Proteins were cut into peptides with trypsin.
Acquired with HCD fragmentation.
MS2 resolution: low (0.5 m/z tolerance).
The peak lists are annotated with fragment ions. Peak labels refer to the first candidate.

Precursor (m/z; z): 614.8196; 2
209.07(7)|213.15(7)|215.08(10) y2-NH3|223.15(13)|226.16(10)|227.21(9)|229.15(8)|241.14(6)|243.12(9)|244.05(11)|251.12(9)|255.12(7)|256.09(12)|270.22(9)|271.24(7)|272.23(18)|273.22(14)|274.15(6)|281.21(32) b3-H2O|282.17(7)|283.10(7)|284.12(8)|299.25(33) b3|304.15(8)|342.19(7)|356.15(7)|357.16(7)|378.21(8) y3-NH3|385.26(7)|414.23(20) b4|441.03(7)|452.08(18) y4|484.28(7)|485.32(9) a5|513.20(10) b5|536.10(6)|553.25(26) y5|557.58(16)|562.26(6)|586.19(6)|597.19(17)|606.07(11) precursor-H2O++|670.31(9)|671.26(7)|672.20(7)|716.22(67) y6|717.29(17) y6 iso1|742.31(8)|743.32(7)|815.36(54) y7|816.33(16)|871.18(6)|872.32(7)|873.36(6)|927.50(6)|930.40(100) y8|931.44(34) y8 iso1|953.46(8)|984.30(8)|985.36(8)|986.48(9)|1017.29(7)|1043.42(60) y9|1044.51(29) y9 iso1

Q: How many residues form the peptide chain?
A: Its length is 11 residues.

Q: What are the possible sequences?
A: GKIDVYTGYGR, 99%